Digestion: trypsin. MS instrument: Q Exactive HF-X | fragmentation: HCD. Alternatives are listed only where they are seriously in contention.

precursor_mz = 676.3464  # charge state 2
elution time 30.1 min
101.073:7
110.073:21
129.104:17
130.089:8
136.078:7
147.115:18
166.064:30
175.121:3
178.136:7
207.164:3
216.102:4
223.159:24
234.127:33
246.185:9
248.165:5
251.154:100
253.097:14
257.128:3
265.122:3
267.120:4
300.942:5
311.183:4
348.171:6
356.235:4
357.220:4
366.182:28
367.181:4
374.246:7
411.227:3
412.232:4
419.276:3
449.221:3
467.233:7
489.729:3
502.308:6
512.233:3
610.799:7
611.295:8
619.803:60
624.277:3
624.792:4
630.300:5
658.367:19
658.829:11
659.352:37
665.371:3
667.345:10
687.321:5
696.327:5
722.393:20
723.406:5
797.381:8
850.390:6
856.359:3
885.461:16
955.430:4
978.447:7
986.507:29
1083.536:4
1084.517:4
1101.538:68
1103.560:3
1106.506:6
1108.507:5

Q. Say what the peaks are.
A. 251.154 b2, 1101.538 y9, 619.803 y10++, 986.507 y8, 366.182 b3, 223.159 a2, 110.073 imm. H, 722.393 y6, 147.115 y1, 129.104 y1-H2O, 885.461 y7, 253.097 internal HD, 667.345 p-H2O++, 246.185 y2, 130.089 y1-NH3, 611.295 y10-NH3++, 136.078 imm. Y, 374.246 y3, 467.233 b4, 101.073 imm. Q, 978.447 b8, 610.799 y10-H2O++, 850.390 b7, 502.308 y4, 348.171 b3-H2O, 1106.506 b9, 687.321 b6, 630.300 b5, 356.235 y3-H2O, 1083.536 y9-H2O, 1084.517 y9-NH3, 357.220 y3-NH3, 257.128 internal QQ, 449.221 b4-H2O, 265.122 internal TY, 665.371 y5, 489.729 b8++

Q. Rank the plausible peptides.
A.
  LHDTYGYQQVK | 99%

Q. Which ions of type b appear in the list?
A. b2, b3, b4, b5, b6, b7, b8 and b9.